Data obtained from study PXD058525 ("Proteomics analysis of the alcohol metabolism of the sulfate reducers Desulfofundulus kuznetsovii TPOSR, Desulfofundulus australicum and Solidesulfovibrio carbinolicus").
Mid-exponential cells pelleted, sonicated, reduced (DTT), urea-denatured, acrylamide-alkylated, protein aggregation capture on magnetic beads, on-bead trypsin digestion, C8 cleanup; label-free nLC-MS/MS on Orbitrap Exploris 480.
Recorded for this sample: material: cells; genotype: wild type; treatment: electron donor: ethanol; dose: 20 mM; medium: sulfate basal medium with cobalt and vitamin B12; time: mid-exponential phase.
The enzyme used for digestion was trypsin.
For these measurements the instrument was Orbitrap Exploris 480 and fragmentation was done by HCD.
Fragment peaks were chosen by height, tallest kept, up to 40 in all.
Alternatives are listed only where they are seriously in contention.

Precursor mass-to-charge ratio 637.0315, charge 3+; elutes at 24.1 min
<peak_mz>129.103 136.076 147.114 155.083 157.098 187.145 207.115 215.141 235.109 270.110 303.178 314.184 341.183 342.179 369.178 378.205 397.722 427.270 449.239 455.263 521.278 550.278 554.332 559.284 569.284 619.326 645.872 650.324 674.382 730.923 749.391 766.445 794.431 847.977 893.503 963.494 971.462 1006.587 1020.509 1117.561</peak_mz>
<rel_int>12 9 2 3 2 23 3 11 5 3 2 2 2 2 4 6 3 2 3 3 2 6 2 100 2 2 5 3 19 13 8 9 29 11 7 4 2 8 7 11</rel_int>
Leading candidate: TLYALGGGGILVPKHEGAR
Probability correct: 0.99
Close rivals: none
Formula: C86H141N25O24
Calculated monoisotopic mass: 1908.0581 Da
Precursor mass error: +7.6 ppm
Cleavages seen: 10 of 18
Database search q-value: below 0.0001
Protein: 23S rRNA (Guanosine(2251)-2'-O)-methyltransferase RlmB (C3Y92_03130, A0A4P6HQK9)
Measured neutral mass: 1908.073 Da
Annotation:
- y7, 794.431
- a2, 187.145
- y14^2, 674.382
- y15^2, 730.923
- b2, 215.141
- y17^2, 847.977
- immonium Y, 136.076
- y16^2, 766.445
- y9, 1006.587
- y8, 893.503
- b3, 378.205
- internal YA, 235.109
- y13^2, 645.872
- b4, 449.239
- y7^2, 397.722
- internal YA-CO, 207.115
- y5, 569.284
- y3, 303.178